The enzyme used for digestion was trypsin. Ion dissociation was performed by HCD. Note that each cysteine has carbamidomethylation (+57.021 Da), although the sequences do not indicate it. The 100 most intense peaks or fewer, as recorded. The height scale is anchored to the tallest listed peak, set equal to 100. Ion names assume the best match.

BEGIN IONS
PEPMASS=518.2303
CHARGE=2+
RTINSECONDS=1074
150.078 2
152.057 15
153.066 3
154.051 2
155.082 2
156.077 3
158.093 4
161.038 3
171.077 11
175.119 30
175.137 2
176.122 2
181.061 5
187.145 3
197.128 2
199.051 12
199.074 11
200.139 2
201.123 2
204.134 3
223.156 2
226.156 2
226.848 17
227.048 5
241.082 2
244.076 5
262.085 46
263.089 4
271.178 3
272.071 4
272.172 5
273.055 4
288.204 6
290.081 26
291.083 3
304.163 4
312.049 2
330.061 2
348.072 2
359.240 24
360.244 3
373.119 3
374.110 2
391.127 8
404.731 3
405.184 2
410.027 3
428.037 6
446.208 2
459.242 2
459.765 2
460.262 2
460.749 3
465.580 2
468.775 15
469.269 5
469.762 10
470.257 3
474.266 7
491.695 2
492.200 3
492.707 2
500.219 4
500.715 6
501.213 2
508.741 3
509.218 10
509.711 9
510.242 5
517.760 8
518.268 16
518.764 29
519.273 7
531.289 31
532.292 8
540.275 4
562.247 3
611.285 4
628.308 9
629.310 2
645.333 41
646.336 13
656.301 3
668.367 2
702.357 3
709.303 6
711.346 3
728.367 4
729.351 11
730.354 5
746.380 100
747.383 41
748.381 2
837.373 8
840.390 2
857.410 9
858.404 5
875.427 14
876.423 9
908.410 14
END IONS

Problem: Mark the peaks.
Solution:
175.119: y1
288.204: y2
359.240: y3
474.266: y4
531.289: y5
645.333: y6
746.380: y7
875.427: y8
290.081: b2
391.127: b3
158.093: y1-NH3
271.178: y2-NH3
628.308: y6-NH3
728.367: y7-H2O
729.351: y7-NH3
857.410: y8-H2O
272.071: b2-H2O
373.119: b3-H2O
262.085: a2
509.711: p-NH3++
176.122: y1 isotope
263.089: a2 isotope
291.083: b2 isotope
360.244: y3 isotope
532.292: y5 isotope
629.310: y6-NH3 isotope
646.336: y6 isotope
730.354: y7-NH3 isotope
747.383: y7 isotope
748.381: y7 2nd isotope
876.423: y8 isotope

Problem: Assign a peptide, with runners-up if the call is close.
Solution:
1) CETNGDAIR | 0.99

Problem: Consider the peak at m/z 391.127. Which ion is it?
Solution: m/z 391.127: b3, the first 3 residues (CET), charge 1+.